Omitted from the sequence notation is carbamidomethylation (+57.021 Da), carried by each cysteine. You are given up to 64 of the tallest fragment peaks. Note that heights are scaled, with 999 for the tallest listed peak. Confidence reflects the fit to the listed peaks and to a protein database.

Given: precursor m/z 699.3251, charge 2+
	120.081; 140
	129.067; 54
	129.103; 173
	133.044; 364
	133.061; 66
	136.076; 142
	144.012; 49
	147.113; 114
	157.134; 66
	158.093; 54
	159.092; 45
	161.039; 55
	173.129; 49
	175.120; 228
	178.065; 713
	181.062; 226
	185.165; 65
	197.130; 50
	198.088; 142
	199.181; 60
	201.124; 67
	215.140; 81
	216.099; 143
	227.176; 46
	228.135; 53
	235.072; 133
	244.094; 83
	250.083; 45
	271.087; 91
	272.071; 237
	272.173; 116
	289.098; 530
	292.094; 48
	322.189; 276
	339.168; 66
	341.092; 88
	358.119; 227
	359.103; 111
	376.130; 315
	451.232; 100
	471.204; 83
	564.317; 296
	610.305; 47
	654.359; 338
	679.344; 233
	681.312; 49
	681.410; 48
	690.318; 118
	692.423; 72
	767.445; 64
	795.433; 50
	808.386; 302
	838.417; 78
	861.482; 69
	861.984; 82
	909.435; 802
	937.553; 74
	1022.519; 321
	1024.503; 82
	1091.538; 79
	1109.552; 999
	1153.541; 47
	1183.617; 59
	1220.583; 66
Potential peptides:
1. CQSLTEDLEFR: firm, 99%
Modifications: only the fixed ones
Molecular formula: C58H92N16O22S
Precursor error: +4.6 ppm
Bonds covered: 9 of 10
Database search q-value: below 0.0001
Species: Homo sapiens
Observed mass: 1396.636 Da
Fragment matches:
* 120.08 = immonium F
* 133.04 = a1
* 158.09 = y1-NH3
* 173.13 = internal SL-CO
* 175.12 = y1
* 197.13 = internal LT-H2O
* 198.09 = internal QS-H2O
* 201.12 = internal SL
* 215.14 = internal LT
* 216.10 = internal QS
* 271.09 = b2-H2O
* 272.07 = b2-NH3
* 289.10 = b2
* 322.19 = y2
* 358.12 = b3-H2O
* 359.10 = b3-NH3
* 376.13 = b3
* 451.23 = y3
* 471.20 = b4-H2O
* 564.32 = y4
* 610.31 = y10-H2O++
* 679.34 = y5
* 690.32 = prec-H2O++
* 808.39 = y6
* 909.44 = y7
* 1022.52 = y8
* 1091.54 = y9-H2O
* 1109.55 = y9
* 1220.58 = y10-NH3

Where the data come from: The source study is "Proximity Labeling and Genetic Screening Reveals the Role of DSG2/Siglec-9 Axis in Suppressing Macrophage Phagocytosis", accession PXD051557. The sample material stems from Homo sapiens. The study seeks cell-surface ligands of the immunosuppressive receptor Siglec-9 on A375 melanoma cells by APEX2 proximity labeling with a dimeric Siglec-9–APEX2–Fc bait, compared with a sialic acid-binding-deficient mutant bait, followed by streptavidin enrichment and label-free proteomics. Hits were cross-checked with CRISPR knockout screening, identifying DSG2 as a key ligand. Sample conditions: strain: A375 melanoma cell line; material: cells; extract: streptavidin enrichment of biotinylated proteins. Cleaved with trypsin. Mass spectrometer Q Exactive, fragmentation HCD.